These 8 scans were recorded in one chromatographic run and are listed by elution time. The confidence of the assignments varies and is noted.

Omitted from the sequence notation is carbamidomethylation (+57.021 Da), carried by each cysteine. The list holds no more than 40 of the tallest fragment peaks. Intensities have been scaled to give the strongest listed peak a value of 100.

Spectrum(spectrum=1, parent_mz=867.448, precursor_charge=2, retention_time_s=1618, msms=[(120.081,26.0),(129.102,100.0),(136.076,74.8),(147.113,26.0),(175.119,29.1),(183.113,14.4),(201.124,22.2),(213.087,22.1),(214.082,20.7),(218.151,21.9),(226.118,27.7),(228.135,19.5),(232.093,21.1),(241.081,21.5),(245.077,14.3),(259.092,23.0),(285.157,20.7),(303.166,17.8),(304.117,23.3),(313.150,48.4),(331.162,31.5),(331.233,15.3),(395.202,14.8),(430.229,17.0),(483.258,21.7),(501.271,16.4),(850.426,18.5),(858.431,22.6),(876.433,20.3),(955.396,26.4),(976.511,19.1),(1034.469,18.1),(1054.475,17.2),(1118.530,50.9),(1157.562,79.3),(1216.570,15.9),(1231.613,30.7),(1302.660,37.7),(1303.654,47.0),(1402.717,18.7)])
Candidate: SGSVVAINQDDDTVIAK via the M+2 peak
Certainty: near certain
Competing matches: none in contention
Annotation:
147.113 y1
218.151 y2
331.233 y3
876.433 y8
1118.530 y10
1231.613 y11
1302.660 y12
232.093 b3
331.162 b4
430.229 b5
501.271 b6
129.102 y1-H2O
201.124 y2-NH3
858.431 y8-H2O
214.082 b3-H2O
313.150 b4-H2O
483.258 b6-H2O
303.166 a4
1303.654 y12 iso1

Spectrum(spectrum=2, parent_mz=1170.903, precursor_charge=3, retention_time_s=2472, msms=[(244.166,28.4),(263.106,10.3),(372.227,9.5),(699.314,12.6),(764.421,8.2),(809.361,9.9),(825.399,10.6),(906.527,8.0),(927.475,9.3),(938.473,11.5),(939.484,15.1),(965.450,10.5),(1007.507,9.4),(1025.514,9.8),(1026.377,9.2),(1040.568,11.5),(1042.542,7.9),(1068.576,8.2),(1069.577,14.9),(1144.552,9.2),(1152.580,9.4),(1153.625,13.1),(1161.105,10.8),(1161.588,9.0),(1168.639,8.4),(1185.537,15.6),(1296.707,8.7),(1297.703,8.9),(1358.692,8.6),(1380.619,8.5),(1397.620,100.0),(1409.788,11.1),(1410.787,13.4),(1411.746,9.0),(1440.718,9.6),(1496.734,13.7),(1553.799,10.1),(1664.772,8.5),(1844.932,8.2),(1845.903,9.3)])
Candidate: LSTSQVPSNHELFLSFGPAVPDGYGVCYNPQK via the M+2 peak
Certainty: very likely
Competing matches: none in contention
Annotation:
372.227 y3
809.361 y6
965.450 y8
1185.537 y10
1397.620 y12
699.314 y12 2+
1664.772 y15
1496.734 y27 2+
1440.718 b13
1553.799 b14
1844.932 b17

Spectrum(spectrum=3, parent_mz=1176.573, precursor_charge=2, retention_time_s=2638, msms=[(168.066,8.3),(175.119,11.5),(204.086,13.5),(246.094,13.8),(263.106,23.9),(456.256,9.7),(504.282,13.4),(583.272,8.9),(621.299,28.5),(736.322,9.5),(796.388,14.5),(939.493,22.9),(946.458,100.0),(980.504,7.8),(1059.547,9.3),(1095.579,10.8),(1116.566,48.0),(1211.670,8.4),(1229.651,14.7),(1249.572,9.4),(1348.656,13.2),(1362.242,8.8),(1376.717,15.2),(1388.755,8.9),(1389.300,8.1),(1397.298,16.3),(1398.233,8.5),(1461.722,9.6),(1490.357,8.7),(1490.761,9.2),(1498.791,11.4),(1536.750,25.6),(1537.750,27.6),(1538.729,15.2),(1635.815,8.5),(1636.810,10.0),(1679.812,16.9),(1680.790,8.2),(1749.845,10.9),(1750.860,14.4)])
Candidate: ETAEGLNVCFIGIPLDSGTSNR via the M+2 peak
Certainty: near certain
Competing matches: none in contention
Annotation:
175.119 y1
621.299 y6
736.322 y7
946.458 y9
1059.547 y10
1116.566 y11
1229.651 y12
1376.717 y13
1536.750 y14
1635.815 y15
1749.845 y16
583.272 b6-H2O
796.388 b8-H2O
1537.750 y14 iso1
1636.810 y15 iso1
1750.860 y16 iso1

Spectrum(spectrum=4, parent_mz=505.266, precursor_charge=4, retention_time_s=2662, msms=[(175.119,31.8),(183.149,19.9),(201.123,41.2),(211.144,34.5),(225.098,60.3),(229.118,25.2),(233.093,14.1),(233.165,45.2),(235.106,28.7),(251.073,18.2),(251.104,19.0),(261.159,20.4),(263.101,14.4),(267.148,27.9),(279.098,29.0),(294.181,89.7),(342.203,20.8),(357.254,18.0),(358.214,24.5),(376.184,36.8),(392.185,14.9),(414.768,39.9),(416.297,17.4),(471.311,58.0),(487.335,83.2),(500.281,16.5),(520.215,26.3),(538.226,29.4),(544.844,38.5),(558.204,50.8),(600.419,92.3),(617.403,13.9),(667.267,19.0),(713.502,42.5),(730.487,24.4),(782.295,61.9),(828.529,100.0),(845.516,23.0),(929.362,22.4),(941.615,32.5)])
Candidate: SHPDTEDFFLDIIALKR via the M+1 peak
Certainty: near certain
Competing matches: none in contention
Annotation:
175.119 y1
416.297 y3
487.335 y4
600.419 y5
713.502 y6
357.254 y6 2+
828.529 y7
414.768 y7 2+
941.615 y8
471.311 y8 2+
544.844 y9 2+
225.098 b2
538.226 b5
667.267 b6
782.295 b7
929.362 b8
520.215 b5-H2O
201.123 internal-LD-CO
229.118 internal-LD
233.165 internal-FL-CO
235.106 internal-DF-CO
261.159 internal-FL
263.101 internal-DF
342.203 internal-LDI
376.184 internal-FLD
558.204 internal-PDTED

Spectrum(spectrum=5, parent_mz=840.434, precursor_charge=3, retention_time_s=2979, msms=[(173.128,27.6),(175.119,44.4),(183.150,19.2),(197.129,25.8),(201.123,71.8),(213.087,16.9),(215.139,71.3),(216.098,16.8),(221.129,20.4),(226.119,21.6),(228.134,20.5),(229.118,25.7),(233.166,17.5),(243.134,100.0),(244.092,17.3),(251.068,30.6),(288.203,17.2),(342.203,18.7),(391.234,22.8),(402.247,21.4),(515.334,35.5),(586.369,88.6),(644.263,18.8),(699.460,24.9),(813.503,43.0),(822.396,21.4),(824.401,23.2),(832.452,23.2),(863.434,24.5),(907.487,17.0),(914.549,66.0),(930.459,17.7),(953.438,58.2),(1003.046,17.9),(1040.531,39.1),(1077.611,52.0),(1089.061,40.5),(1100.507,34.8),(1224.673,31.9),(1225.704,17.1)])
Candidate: ELVPPPVSMTNEFYTNIALQVR via the M+1 peak
Certainty: very likely
Competing matches: none in contention
Annotation:
175.119 y1
402.247 y3
515.334 y4
586.369 y5
699.460 y6
813.503 y7
914.549 y8
1077.611 y9
1224.673 y10
1040.531 y18 2+
1089.061 y19 2+
243.134 b2
342.203 b3
215.139 a2
197.129 internal-VP
216.098 internal-TN
228.134 internal-NI
244.092 internal-NE
391.234 internal-VPPP

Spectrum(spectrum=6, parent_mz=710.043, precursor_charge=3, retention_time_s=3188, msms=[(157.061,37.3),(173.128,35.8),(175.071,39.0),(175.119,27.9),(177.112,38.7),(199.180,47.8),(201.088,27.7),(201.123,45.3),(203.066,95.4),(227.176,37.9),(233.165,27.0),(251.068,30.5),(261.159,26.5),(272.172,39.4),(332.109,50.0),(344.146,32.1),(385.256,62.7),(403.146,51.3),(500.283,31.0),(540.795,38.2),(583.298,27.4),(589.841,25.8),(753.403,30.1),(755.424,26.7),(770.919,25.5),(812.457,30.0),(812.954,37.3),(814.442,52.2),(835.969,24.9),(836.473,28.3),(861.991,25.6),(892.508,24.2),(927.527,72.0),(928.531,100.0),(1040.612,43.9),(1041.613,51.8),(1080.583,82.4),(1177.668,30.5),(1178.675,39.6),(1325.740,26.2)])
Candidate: LSLDDLFLEPDIFHLNPK via the M+2 peak
Certainty: toss-up
Competing matches: none in contention
Annotation:
755.424 y6
1080.583 y9
540.795 y9 2+
201.123 b2
173.128 a2

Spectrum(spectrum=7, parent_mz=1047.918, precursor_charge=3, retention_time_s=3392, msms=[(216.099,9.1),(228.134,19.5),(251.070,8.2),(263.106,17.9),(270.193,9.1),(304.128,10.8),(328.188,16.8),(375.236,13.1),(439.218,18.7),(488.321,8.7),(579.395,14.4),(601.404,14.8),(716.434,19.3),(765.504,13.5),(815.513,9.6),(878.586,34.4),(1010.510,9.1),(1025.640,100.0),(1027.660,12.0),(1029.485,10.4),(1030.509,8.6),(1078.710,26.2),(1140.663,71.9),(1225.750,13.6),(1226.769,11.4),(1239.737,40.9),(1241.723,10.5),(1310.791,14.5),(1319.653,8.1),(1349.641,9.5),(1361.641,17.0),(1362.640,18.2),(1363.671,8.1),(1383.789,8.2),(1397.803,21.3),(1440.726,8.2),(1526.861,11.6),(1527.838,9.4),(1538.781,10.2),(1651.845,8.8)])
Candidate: RIPVISVISIM(+15.99)GTTEESAVDPLVDILSIR via the M+2 peak
Certainty: near certain
Competing matches: none in contention
Annotation:
375.236 y3
488.321 y4
601.404 y5
716.434 y6
815.513 y7
1025.640 y9
1140.663 y10
1239.737 y11
1310.791 y12
1397.803 y13
1526.861 y14
270.193 b2
579.395 b5
765.504 b7
878.586 b8
1078.710 b10
1225.750 b11
1383.789 b13
328.188 internal-LVD

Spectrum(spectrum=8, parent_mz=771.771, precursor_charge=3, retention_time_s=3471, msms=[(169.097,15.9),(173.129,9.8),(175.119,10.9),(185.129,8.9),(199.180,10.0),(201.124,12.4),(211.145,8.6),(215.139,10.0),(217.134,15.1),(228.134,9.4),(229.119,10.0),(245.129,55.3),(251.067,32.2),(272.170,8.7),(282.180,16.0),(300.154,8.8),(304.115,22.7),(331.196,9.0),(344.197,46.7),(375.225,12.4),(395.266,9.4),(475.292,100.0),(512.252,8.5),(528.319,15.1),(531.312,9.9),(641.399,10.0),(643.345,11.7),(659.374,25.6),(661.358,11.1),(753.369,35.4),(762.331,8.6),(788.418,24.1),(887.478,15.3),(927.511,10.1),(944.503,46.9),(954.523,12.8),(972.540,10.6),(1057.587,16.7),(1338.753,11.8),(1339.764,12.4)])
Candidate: EGIFTLPTIPAILGVEGAGVVEK via the M+3 peak
Certainty: very likely
Competing matches: none in contention
Annotation:
375.225 y3
531.312 y5
659.374 y7
788.418 y8
887.478 y9
944.503 y10
1057.587 y11
1338.753 y14
300.154 b3
661.358 b6
972.540 b9
643.345 b6-H2O
954.523 b9-H2O
228.134 internal-AGV
282.180 internal-IPA
395.266 internal-IPAI
475.292 internal-IFTL
1339.764 y14 iso1

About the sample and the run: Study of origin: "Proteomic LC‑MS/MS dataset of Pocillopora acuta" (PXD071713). The specimen is from Pocillopora acuta. Digestion protease: trypsin. Fragmentation by HCD; spectra measured on Q Exactive HF.